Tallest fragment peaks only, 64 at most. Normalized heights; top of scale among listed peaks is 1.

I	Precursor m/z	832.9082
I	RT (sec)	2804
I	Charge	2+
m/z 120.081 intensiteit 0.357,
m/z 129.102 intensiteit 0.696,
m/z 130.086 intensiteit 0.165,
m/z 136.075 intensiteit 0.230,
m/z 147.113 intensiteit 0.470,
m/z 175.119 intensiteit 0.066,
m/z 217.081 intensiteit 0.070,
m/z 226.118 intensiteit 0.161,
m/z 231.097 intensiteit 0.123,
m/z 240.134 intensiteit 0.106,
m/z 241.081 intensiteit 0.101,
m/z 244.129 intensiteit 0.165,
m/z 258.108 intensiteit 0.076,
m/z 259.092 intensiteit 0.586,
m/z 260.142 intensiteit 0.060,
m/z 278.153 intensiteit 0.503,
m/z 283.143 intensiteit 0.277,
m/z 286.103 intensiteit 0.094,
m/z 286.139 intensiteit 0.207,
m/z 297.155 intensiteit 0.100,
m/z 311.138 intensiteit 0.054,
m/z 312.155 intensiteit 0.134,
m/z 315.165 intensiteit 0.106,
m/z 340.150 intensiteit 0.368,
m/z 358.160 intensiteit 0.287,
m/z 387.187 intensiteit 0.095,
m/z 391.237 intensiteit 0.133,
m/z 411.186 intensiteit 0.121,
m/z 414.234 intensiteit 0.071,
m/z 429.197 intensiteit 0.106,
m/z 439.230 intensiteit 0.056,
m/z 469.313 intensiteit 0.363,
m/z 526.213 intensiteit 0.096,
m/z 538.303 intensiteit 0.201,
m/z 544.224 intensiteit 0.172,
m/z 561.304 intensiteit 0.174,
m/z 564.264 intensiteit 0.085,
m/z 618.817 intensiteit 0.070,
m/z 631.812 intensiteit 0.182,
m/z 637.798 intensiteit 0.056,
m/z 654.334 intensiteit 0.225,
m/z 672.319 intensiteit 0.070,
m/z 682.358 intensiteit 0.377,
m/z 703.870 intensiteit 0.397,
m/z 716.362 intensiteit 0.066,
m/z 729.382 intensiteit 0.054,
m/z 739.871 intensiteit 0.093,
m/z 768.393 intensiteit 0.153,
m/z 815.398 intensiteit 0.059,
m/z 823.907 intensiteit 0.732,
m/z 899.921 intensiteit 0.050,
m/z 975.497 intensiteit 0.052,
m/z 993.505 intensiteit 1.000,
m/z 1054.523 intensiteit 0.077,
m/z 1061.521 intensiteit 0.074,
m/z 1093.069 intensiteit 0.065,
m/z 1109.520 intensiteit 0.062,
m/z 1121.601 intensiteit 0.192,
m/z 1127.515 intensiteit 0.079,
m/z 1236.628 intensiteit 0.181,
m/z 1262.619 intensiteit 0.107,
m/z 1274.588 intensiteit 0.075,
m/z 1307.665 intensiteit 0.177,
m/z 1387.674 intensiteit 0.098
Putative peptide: EEVADKPQTEFLMK - confident
Modifications: none; Chemical formula: C73H117N17O25S; Precursor error: -6.5 ppm; Measured neutral mass: 1663.802 Da; Order not fixed by the main ion series: P7-Q8, T9-E10
Annotation: 120.081 imm(F) | 129.102 y1-H2O | 130.086 y1-NH3 | 147.113 y1 | 226.118 internal-PQ | 231.097 a2 | 241.081 b2-H2O | 244.129 internal-DK | 259.092 b2 | 260.142 y2-H2O | 278.153 y2 | 286.139 internal-VAD | 315.165 internal-ADK | 340.150 b3-H2O | 358.160 b3 | 391.237 y3 | 411.186 b4-H2O | 414.234 internal-VADK | 429.197 b4 | 526.213 b5-H2O | 538.303 y4 | 544.224 b5 | 561.304 y9^2 | 564.264 b10^2 | 618.817 y10^2 | 637.798 b11^2 | 654.334 y11^2 | 672.319 b6 | 703.870 y12^2 | 716.362 internal-PQTEFL | 768.393 y6 | 823.907 p-H2O^2 | 975.497 y8-H2O | 993.505 y8 | 1121.601 y9 | 1127.515 b10 | 1236.628 y10 | 1274.588 b11 | 1307.665 y11 | 1387.674 b12

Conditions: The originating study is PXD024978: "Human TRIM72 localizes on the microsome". Sample organism: Homo sapiens. The study asks which vesicles human TRIM72 binds when it is overexpressed in cells. Strep-tagged human TRIM72 was expressed in HEK293T cells and affinity purified, and the microvesicle-containing size exclusion fraction was profiled by proteomics, followed by gene ontology analysis. There is one run and no group comparison. Sample conditions: strain: HEK293T; material: TRIM72-bound microvesicle fraction (size exclusion chromatography); genotype: overexpression of 2xStrep-tagged human TRIM72; time: 48 h after transfection; extract: streptactin affinity purification and size exclusion fraction, FASP digest. Digest: trypsin. Fragmentation was carried out by HCD, with Q Exactive as the instrument.